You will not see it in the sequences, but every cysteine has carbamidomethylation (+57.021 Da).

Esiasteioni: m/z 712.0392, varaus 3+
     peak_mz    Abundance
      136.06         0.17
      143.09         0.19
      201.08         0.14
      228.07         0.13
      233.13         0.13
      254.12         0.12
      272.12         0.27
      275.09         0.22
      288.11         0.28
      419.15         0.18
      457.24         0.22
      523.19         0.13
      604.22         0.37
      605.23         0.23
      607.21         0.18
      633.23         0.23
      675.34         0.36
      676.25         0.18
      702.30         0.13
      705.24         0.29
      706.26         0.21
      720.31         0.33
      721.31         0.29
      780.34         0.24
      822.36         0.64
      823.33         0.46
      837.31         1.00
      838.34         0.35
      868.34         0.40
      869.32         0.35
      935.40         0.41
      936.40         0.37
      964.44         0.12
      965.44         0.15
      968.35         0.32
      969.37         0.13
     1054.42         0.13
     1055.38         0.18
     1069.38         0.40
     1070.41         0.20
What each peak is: 275.09 y3 +AGK; 604.22 y6 +DTI; 675.34 y7 +A; 822.36 y8 +F; 935.40 y9 +I; 633.23 y12^2+ +DTI; 201.08 b2 +EA; 523.19 b5-18; 676.25 y7 iso1
Proposed sequence: EAINLSNAGDTIIFADTIAGK
Estimated probability: 0.90
Chemical formula: C93H152N24O33 | Calculated monoisotopic mass: 2133.0954 Da | Mass error: +0.2 ppm | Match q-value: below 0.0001 | From protein: Periplasmic protein TonB links inner and outer membranes-like (Tery_2593, Q111N4) | Protein positions: 27-47 | Taxon: Trichodesmium erythraeum | Order not fixed by the main ion series: E1-A2, I3-G9, D10-I12, D16-I18, A19-K21

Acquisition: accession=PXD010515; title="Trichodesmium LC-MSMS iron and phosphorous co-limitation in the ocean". The biological material was derived from Trichodesmium erythraeum IMS101. enzyme=trypsin. Spectra from Orbitrap Fusion. MS2 resolution: low (0.5 m/z tolerance).